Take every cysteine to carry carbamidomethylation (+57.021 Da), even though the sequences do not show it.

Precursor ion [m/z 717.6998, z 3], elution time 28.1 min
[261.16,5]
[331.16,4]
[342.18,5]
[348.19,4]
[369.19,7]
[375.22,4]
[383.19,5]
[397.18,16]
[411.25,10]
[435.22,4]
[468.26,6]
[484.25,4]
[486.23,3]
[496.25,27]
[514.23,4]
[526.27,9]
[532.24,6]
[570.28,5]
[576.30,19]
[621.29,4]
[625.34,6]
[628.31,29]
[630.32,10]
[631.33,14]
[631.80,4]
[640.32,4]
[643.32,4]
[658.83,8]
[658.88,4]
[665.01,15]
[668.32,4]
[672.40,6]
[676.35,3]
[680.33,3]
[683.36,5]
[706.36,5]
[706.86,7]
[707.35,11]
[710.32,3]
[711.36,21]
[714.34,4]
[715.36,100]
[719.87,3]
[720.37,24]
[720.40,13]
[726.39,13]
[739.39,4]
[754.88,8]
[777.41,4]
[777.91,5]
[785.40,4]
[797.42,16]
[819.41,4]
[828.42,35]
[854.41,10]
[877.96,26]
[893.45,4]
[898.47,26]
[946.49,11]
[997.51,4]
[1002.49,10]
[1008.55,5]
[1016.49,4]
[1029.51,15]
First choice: SATHVFAASDRPTVIYSSNK
Assignment confidence: 0.99
PTMs: none
Backbone bonds with an ion: 12 of 19
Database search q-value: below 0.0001
Precursor neutral mass: 2150.078 Da
Stretches of unproven order: S1-A2, S9-R11, P12-V14, N19-K20
Assignments: 261.16 is y2, 331.16 is y3-NH3, 348.19 is y3, 369.19 is a4, 397.18 is b4, 435.22 is y4, 468.26 is a5, 496.25 is b5, 631.33 is y11-H2O^2, 643.32 is b6, 665.01 is y18^3, 711.36 is y6, 754.88 is y14^2, 777.41 is b15^2, 777.91 is b15^2 13C, 785.40 is b8, 819.41 is y15-H2O^2, 828.42 is y15^2, 854.41 is b9-H2O, 877.96 is y16^2, 893.45 is b17-H2O^2, 946.49 is y17^2, 1008.55 is y9

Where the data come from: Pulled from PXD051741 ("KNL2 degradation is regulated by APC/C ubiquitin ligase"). Biological source: Arabidopsis thaliana. Conditions of this sample: extract: IgG bead affinity purification, in-gel tryptic digest. The peptides result from digestion with trypsin. MS instrument: maXis.